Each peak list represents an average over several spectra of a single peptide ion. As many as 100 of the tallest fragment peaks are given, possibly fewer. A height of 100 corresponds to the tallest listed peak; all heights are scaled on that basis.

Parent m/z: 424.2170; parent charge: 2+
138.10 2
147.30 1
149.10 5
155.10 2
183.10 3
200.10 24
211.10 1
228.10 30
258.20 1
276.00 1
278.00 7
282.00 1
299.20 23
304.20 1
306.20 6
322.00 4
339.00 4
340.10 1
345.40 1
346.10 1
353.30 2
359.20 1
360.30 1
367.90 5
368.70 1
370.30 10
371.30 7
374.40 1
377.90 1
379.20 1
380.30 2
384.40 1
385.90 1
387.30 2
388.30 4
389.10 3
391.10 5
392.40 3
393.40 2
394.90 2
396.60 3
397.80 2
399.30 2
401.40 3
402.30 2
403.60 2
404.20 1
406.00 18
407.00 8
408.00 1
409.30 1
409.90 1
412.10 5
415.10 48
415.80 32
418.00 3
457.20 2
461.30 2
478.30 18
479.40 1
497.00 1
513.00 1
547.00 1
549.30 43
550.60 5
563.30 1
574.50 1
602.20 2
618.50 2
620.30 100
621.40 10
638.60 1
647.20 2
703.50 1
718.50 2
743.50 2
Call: NLAASSER
Estimated confidence: very high
Modifications: none | Theoretical neutral mass: 846.4195 Da | Share of listed intensity explained: 63% | Bond coverage: 4 of 7 | From protein: Vacuolar protein 8 (vac8, O43028) | Position in protein: 360-367 | Species: Schizosaccharomyces pombe | Order not shown by the fragments: N1-L2, S6-R8
Assigned peaks:
m/z 620.30: y6
m/z 415.10: precursor-H2O(2+)
m/z 549.30: y5
m/z 228.10: b2
m/z 200.10: a2
m/z 299.20: b3
m/z 478.30: y4
m/z 370.30: b4
m/z 621.40: y6 M+1
m/z 391.10: y3
m/z 457.20: b5
m/z 353.30: b4-NH3
m/z 479.40: y4 M+1

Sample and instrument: Sample origin: Schizosaccharomyces pombe. Frag. method: CID. Fragment masses are of low resolution, good to about 0.5 m/z.